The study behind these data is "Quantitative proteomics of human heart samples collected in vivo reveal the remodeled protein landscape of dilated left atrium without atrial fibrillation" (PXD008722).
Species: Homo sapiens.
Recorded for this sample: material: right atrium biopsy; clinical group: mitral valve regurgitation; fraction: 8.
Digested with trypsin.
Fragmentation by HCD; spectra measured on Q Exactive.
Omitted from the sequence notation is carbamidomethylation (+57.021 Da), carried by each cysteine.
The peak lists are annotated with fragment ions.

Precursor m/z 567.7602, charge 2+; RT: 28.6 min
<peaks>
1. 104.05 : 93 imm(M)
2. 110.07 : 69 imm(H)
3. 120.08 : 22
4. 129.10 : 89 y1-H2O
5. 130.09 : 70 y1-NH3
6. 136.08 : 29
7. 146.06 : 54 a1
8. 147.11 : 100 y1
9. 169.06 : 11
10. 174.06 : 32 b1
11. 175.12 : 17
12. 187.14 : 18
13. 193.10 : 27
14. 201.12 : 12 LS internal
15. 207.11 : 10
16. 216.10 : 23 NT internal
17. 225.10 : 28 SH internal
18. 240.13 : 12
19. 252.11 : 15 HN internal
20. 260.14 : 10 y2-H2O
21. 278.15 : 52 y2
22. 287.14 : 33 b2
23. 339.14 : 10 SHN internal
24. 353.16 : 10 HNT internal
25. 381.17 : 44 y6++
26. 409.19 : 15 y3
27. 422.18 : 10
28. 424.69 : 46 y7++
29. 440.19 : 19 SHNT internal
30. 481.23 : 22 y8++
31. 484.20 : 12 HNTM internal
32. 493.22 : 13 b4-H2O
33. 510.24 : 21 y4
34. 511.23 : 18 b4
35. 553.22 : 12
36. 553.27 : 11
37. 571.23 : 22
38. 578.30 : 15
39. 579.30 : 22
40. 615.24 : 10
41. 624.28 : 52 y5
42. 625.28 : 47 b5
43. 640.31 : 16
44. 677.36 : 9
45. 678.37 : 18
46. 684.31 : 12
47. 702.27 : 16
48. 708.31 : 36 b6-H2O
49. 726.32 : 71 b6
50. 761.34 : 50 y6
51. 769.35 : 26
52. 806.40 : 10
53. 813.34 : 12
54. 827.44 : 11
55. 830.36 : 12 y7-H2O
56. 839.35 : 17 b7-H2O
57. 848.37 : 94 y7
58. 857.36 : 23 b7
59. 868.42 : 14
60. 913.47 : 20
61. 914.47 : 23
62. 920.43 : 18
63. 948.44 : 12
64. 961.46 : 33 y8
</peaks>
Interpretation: [Acetyl]-MLSHNTMMK, probability 0.99
Chemical formula: C46H79N13O14S3
Error: +2.4 ppm
Cleavages seen: 8 of 8
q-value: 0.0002
Protein match: Myozenin-2 (MYOZ2, Q9NPC6)
Protein positions: 1-9
Observed mass: 1133.506 Da
Residues the ladder does not order: none